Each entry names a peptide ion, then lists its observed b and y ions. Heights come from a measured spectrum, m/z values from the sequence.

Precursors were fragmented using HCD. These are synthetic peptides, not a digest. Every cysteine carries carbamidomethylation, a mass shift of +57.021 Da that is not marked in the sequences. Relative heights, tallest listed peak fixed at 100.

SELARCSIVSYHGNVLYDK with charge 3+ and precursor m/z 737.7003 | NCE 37
147.1128 88 y1
217.0819 53 b2
262.1397 87 y2
330.1660 9 b3
359.1711 7 b6^2+
402.6871 11 b7^2+
425.2031 53 y3
459.2291 9 b8^2+
473.2431 45 y8^2+
538.2871 27 y4
552.2793 8 b10^2+
557.3042 10 b5
702.3405 27 b12^2+
730.8512 37 b13^2+
751.3985 9 y6
787.8726 100 b14^2+
804.3669 45 b7
808.4199 59 y7
837.4069 66 b15^2+
917.4509 56 b8
945.4789 31 y8
1016.5193 36 b9
1103.5514 50 b10
1195.5742 12 y10
1266.6147 64 b11

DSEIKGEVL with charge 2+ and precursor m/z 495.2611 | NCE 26
132.1019 100 y1
203.0663 25 b2
231.1703 21 y2
332.1089 25 b3
380.1796 5 b7^2+
429.7138 1 b8^2+
445.1929 14 b4
545.3293 27 y5
573.2878 2 b5
630.3093 4 b6
658.4134 36 y6
759.3519 89 b7
787.4560 37 y7
858.4203 84 b8
874.4880 1 y8

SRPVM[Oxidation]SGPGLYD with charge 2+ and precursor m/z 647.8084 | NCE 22
134.0448 1 y1
244.1404 24 b2
297.1081 75 y2
366.1789 1 b7^2+
410.1922 4 y3
414.7053 1 b8^2+
440.2616 7 b4
443.2160 6 b9^2+
467.2137 1 y4
499.7580 76 b10^2+
564.2664 14 y5
581.2897 100 b11^2+
587.2970 9 b5
621.2878 5 y6
674.3290 5 b6
708.3199 6 y7
731.3505 13 b7
828.4033 1 b8
855.3553 3 y8
885.4247 10 b9
998.5088 71 b10
1051.4764 17 y10
1161.5721 1 b11

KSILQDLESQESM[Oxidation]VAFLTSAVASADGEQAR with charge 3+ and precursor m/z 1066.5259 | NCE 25
175.1190 22 y1
246.1561 9 y2
374.2146 8 y3
503.2572 7 y4
560.2787 38 y5
570.3610 8 b5
636.3275 7 b11^2+
675.3057 31 y6
685.3879 9 b6
746.3428 52 y7
753.3613 9 b13^2+
798.4720 7 b7
802.8954 22 b14^2+
833.3748 86 y8
838.4140 32 b15^2+
904.4119 100 y9
911.9482 35 b16^2+
920.4489 7 y18^2+
927.5146 17 b8
968.4902 26 b17^2+
1003.4803 70 y10
1014.5466 10 b9
1019.0141 12 b18^2+
1074.5175 37 y11
1142.6052 15 b10
1161.5494 47 y12
1262.5972 45 y13
1271.6478 15 b11
1358.6798 9 b12
1476.7108 7 b28^2+
1505.7152 9 b13
1593.7867 9 y16
1604.7836 12 b14

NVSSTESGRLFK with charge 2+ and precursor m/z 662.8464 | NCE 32
147.1128 5 y1
214.1186 40 b2
294.1812 4 y2
301.1506 10 b3
407.2653 2 y3
418.7349 1 y7^2+
459.7174 1 b9^2+
469.2587 3 y8^2+
512.7747 6 y9^2+
556.2908 35 y10^2+
605.8250 9 y11^2+
618.2729 1 b6
620.3879 7 y5
705.3050 1 b7
707.4199 19 y6
836.4625 16 y7
918.4276 3 b9
937.5101 24 y8
1024.5422 31 y9
1031.5116 3 b10
1111.5742 100 y10
1178.5801 4 b11

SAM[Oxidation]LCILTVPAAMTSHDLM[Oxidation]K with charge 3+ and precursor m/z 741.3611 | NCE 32
147.1128 11 y1
159.0764 5 b2
306.1118 33 b3
407.2323 3 y3
419.1959 10 b4
522.2592 4 y4
525.2413 3 y9^2+
560.7599 3 y10^2+
579.2265 4 b5
609.2863 74 y11^2+
658.8205 11 y12^2+
659.3181 13 y5
692.3106 8 b6
709.3444 9 y13^2+
746.3502 11 y6
765.8864 9 y14^2+
822.4284 7 y15^2+
847.3978 14 y7
902.4437 4 y16^2+
978.4383 14 y8
1049.4755 7 y9
1120.5126 7 y10
1217.5653 100 y11
1316.6337 8 y12

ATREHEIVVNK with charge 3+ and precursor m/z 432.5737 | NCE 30
147.1128 17 y1
173.0921 1 b2
230.1499 1 y4^2+
261.1557 33 y2
298.1510 36 b5^2+
329.1932 3 b3
360.2242 24 y3
362.6723 100 b6^2+
419.2143 83 b7^2+
458.2358 6 b4
459.2926 28 y4
468.7485 49 b8^2+
518.2827 6 b9^2+
562.3146 2 y9^2+
572.3766 16 y5
575.3042 3 b10^2+
595.2947 43 b5
612.8384 4 y10^2+
701.4192 8 y6
724.3373 34 b6
837.4213 14 b7
936.4897 10 b8
1035.5582 2 b9